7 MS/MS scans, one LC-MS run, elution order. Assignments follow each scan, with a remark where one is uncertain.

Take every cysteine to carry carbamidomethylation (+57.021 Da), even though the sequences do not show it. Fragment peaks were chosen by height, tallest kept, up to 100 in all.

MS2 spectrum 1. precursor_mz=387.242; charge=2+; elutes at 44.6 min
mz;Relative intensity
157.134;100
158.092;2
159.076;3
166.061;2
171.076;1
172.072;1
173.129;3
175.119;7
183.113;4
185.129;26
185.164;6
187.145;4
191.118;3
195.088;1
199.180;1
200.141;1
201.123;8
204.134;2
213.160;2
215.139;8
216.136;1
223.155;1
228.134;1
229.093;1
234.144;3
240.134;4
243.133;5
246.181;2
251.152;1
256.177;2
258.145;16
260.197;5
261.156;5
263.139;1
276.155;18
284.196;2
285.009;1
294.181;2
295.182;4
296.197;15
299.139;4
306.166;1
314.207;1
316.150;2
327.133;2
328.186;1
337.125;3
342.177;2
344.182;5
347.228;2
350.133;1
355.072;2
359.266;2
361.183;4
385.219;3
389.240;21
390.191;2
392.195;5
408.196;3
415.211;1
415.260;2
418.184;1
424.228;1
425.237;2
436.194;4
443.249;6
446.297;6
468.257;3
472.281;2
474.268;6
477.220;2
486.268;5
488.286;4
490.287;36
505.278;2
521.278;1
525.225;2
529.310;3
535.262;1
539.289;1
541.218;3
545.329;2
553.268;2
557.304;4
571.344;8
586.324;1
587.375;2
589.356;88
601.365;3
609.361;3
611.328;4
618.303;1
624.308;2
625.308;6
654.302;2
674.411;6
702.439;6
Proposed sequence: AIVTLEK, 0.99
Bonds covered: 5 of 6
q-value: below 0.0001
Source protein: Large ribosomal subunit protein uL23 (rplW, O66433)
Order not fixed by the main ion series: E6-K7
Assigned peaks:
- 276.155: y2
- 389.240: y3
- 490.287: y4
- 589.356: y5
- 295.182: y5^2+
- 702.439: y6
- 185.129: b2
- 284.196: b3
- 258.145: y2-H2O
- 472.281: y4-H2O
- 571.344: y5-H2O
- 609.361: b6-H2O
- 157.134: a2
- 173.129: internal VT-CO
- 183.113: internal VT-H2O
- 185.164: internal IV-CO
- 187.145: internal TL-CO
- 201.123: internal VT
- 213.160: internal IV
- 215.139: internal TL
- 243.133: internal LE
- 296.197: internal IVT-H2O
- 314.207: internal IVT
- 344.182: internal TLE
- 443.249: internal VTLE
Further peaks fit a co-eluting peptide: RVETALNNLK, charge 3, m/z 386.56; its peaks: b2 256.177, y2 260.197, b3 385.219, b4 486.268, y4 488.286, b5 557.304, y5 601.365

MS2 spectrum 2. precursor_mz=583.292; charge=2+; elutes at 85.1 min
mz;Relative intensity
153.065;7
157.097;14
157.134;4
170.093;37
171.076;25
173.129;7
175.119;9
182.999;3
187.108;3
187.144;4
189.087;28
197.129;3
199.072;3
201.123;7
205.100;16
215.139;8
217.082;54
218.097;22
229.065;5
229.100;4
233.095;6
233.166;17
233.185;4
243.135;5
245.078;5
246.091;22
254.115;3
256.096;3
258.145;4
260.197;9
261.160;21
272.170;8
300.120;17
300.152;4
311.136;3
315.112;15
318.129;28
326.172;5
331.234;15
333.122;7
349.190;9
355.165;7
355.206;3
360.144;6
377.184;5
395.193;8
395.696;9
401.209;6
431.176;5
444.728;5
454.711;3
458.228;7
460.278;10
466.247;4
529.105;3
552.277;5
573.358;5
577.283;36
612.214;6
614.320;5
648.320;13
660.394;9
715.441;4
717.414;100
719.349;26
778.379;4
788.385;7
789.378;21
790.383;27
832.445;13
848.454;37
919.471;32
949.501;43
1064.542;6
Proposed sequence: TDTMGSLEALK, 0.99
Bonds covered: 8 of 10
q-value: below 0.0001
Source protein: Translation initiation factor IF-2 (infB, O67825)
Order not fixed by the main ion series: T1-D2, L10-K11
Assigned peaks:
- 260.197: y2
- 331.234: y3
- 460.278: y4
- 573.358: y5
- 660.394: y6
- 717.414: y7
- 848.454: y8
- 949.501: y9
- 217.082: b2
- 318.129: b3
- 466.247: y9-H2O^2+
- 199.072: b2-H2O
- 300.120: b3-H2O
- 189.087: a2
- 258.145: internal GSL

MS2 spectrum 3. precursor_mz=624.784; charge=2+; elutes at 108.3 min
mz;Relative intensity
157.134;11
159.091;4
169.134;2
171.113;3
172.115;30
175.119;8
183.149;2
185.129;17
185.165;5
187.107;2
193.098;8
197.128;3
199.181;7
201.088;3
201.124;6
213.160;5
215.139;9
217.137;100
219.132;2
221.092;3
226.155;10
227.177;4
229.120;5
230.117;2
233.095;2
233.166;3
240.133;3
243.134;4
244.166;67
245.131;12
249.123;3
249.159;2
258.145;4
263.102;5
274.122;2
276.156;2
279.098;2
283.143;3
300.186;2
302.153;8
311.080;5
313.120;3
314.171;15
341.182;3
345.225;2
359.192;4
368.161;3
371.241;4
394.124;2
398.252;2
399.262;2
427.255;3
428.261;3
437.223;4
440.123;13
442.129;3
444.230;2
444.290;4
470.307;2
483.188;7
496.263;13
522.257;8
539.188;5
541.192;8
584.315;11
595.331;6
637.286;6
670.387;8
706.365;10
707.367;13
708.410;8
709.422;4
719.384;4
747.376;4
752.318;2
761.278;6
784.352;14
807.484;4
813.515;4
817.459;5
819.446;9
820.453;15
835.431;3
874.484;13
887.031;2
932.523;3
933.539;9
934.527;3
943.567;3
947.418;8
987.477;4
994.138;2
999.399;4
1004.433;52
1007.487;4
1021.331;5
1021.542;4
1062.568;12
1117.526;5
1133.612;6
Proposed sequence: MIGYFDYDPK, 0.99
Bonds covered: 8 of 9
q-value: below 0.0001
Source protein: 4-vinyl reductase 4VR domain-containing protein (aq_1655, O67571)
Order not fixed by the main ion series: P9-K10
Assigned peaks:
- 244.166: y2
- 359.192: y3
- 522.257: y4
- 637.286: y5
- 784.352: y6
- 947.418: y7
- 1004.433: y8
- 1117.526: y9
- 245.131: b2
- 302.153: b3
- 226.155: y2-H2O
- 341.182: y3-H2O
- 217.137: a2
- 368.161: internal GYF
- 394.124: internal DYD
- 483.188: internal GYFD
- 541.192: internal FDYD
Further peaks fit a co-eluting peptide: LAEILSETLEK, charge 2, m/z 623.35; its peaks: b2 185.129, y2 276.156, b3 314.171, b4 427.255, y6 706.365, y7 819.446

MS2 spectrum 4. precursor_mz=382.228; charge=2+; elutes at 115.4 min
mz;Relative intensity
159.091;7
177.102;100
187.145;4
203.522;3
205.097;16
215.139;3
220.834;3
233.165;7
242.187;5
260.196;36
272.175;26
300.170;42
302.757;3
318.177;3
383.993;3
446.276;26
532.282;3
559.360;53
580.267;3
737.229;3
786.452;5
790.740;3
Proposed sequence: GFIKGNK, 0.50 or GIFKGNK, 0.25
Two adjacent residues could be the other way round.
Assigned peaks (first sequence):
- 559.360: y5
- 205.097: b2
- 318.177: b3
- 446.276: b4
- 300.170: b3-H2O
- 177.102: a2
- 242.187: internal IK

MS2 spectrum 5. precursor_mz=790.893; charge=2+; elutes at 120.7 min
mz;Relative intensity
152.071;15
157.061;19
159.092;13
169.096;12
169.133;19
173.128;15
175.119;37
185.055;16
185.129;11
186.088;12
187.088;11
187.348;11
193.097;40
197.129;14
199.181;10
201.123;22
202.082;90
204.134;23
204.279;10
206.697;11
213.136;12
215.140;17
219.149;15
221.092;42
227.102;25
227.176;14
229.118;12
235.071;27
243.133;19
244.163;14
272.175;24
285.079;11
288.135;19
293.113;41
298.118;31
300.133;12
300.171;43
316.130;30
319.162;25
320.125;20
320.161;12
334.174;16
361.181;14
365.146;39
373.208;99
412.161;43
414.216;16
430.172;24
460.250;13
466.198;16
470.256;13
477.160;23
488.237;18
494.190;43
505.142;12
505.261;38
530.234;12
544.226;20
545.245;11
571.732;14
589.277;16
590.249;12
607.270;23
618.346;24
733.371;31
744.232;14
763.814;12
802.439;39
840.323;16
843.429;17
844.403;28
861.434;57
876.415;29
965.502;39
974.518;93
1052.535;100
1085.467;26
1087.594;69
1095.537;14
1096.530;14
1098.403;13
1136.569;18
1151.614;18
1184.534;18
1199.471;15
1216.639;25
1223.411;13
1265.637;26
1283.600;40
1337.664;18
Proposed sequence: SNYEILQDISVDGK, 0.99
Bonds covered: 10 of 13
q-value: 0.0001
Source protein: Uncharacterized lipoprotein aq_1262 (aq_1262, O67301)
Order not fixed by the main ion series: S1-N2, S10-V11, G13-K14
Assigned peaks:
- 204.134: y2
- 319.162: y3
- 505.261: y5
- 618.346: y6
- 733.371: y7
- 861.434: y8
- 974.518: y9
- 1087.594: y10
- 1216.639: y11
- 202.082: b2
- 365.146: b3
- 494.190: b4
- 607.270: b5
- 488.237: y5-NH3
- 843.429: y8-H2O
- 844.403: y8-NH3
- 185.055: b2-NH3
- 477.160: b4-NH3
- 590.249: b5-NH3

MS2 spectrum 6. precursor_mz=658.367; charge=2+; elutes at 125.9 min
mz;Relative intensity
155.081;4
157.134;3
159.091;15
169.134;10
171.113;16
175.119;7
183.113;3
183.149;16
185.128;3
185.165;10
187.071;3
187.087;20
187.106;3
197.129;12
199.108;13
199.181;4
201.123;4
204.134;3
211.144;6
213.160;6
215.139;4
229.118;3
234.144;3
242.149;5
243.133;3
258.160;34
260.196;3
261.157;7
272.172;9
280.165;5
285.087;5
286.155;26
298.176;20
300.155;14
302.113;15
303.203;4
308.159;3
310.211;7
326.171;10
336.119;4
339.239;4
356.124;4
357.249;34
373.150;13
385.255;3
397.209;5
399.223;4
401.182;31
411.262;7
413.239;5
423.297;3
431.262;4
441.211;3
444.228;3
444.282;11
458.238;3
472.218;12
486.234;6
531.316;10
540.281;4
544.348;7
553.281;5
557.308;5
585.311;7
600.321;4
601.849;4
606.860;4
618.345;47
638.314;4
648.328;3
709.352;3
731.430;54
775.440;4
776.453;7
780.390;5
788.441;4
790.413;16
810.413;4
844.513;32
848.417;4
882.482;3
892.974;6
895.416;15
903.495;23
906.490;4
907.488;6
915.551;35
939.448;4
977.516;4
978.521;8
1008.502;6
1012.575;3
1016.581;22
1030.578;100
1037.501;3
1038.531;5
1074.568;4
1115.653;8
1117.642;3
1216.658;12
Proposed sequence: VWDALISSSPLK, 0.99
Bonds covered: 10 of 11
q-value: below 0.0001
Source protein: 3-isopropylmalate dehydrogenase (leuB, O66607)
Order not fixed by the main ion series: L11-K12
Assigned peaks:
- 260.196: y2
- 357.249: y3
- 444.282: y4
- 531.316: y5
- 618.345: y6
- 731.430: y7
- 844.513: y8
- 915.551: y9
- 1030.578: y10
- 1216.658: y11
- 286.155: b2
- 401.182: b3
- 472.218: b4
- 339.239: y3-H2O
- 1012.575: y10-H2O
- 600.321: y11-NH3^2+
- 1038.531: b10-H2O
- 258.160: a2
- 157.134: internal AL-CO
- 183.113: internal IS-H2O
- 183.149: internal PL-CO
- 185.128: internal AL
- 187.071: internal DA
- 201.123: internal IS
- 211.144: internal PL
- 280.165: internal SPL-H2O
- 298.176: internal SPL
- 300.155: internal DAL
- 302.113: internal WD
- 373.150: internal WDA
- 413.239: internal DALI
- 486.234: internal WDAL
- 159.091: immonium W
Further peaks fit a co-eluting peptide: DGYAMNYLIPR, charge 2, m/z 656.82; its peaks: y1 175.119, y2 272.172, b3 336.119, y3 385.255, y6 775.440, y7 906.490

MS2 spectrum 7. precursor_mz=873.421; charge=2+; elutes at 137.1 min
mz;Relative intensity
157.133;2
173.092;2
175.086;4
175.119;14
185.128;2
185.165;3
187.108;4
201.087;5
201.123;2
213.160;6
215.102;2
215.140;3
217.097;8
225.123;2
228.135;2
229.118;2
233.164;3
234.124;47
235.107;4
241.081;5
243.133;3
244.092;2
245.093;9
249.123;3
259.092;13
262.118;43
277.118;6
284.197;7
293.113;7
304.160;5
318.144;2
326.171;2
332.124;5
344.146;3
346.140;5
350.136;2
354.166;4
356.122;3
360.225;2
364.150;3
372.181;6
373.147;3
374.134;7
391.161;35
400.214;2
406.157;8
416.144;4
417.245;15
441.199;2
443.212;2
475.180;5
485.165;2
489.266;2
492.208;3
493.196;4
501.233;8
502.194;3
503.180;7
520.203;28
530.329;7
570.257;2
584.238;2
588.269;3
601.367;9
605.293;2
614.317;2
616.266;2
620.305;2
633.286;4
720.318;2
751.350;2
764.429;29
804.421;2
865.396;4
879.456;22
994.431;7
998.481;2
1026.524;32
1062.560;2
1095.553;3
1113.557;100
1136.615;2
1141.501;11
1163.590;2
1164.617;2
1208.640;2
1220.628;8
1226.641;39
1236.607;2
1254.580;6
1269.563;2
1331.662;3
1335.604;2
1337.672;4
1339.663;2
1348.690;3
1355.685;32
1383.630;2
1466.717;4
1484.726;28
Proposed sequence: NFEEISFDYAILER, 0.99
Bonds covered: 12 of 13
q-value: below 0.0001
Source protein: mannose-1-phosphate guanylyltransferase (xanB, O66852)
Order not fixed by the main ion series: N1-F2
Assigned peaks:
- 175.119: y1
- 304.160: y2
- 417.245: y3
- 530.329: y4
- 601.367: y5
- 764.429: y6
- 879.456: y7
- 1026.524: y8
- 1113.557: y9
- 1226.641: y10
- 1355.685: y11
- 1484.726: y12
- 262.118: b2
- 391.161: b3
- 520.203: b4
- 633.286: b5
- 720.318: b6
- 400.214: y3-NH3
- 1095.553: y9-H2O
- 1208.640: y10-H2O
- 1337.672: y11-H2O
- 1466.717: y12-H2O
- 245.093: b2-NH3
- 373.147: b3-H2O
- 374.134: b3-NH3
- 502.194: b4-H2O
- 503.180: b4-NH3
- 616.266: b5-NH3
- 234.124: a2
- 492.208: a4
- 605.293: a5
- 157.133: internal AI-CO
- 185.128: internal AI
- 201.123: internal IS
- 215.140: internal EI-CO
- 217.097: internal SF-H2O
- 225.123: internal EI-H2O
- 235.107: internal SF
- 241.081: internal EE-H2O
- 243.133: internal EI
- 249.123: internal FE-CO
- 259.092: internal EE
- 277.118: internal FE
- 332.124: internal SFD-H2O
- 350.136: internal SFD
- 406.157: internal FEE
Further peaks fit a co-eluting peptide: EAYELFENMMENVK, charge 2, m/z 873.89; its peaks: b2 201.087, y3 360.225, b3 364.150, y4 489.266, b4 493.196, y5 620.305, y6 751.350, y7 865.396, y8 994.431, y9 1141.501, y10 1254.580, y11 1383.630

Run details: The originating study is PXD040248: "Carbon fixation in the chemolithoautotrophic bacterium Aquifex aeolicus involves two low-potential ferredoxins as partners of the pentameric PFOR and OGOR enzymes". Origin (species): Aquifex aeolicus. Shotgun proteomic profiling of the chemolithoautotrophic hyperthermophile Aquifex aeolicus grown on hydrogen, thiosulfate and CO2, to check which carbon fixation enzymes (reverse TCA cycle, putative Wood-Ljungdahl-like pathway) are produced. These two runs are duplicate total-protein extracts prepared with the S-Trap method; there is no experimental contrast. Experimental condition: strain: VF5; material: cells; medium: SME mineral medium with thiosulfate under H2/CO2; time: late exponential phase; extract: total protein extract (5% SDS), S-Trap digestion. Proteolysis was carried out with trypsin. Fragmentation by HCD; spectra measured on Q Exactive.